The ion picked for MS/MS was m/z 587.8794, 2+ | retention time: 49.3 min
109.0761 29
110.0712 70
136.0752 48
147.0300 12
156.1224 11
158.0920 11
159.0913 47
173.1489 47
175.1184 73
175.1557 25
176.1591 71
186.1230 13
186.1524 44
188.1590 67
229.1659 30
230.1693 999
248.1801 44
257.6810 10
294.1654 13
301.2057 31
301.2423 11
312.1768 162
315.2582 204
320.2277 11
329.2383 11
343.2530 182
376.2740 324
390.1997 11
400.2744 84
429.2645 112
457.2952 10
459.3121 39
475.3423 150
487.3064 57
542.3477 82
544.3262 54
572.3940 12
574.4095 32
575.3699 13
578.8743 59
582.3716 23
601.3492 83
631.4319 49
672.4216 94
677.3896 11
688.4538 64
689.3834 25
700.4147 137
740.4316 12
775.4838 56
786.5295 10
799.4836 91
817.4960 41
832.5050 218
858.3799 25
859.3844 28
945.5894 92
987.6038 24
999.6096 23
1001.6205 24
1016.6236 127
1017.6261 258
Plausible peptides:
1. (tmt)-LGSGGVVK(tmt) (confidence 0.99)
Modified residues: a TMT 6/10/11-plex tag on the N-terminus and a TMT 6/10/11-plex tag on K8
Theoretical neutral mass: 1173.7487 Da
Mass error: -3.8 ppm
Explained intensity: 62%
Neutral mass: 1173.744 Da
Stretches of unproven order: none
Peak assignments: y1 (376.2740); y2 (475.3423); y3 (574.4095); y4 (631.4319); y5 (688.4538); y6 (775.4838); y7 (832.5050); b1 (343.2530); b2 (400.2744); b3 (487.3064); b4 (544.3262); b5 (601.3492); b6 (700.4147); b7 (799.4836); a1 (315.2582); a3 (459.3121); a6 (672.4216); parent-H2O++ (578.8743); tag ion (230.1693)

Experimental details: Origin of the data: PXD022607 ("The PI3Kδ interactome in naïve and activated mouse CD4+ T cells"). Material from Mus musculus was analysed. Sample details: material: CD4+ T cell blasts; extract: streptavidin affinity purification; mixed: p110δ-AviTag vs control pull-down, unstimulated vs TCR-stimulated. Digestion enzyme: trypsin. Which instrument and fragmentation? Q Exactive Plus and HCD.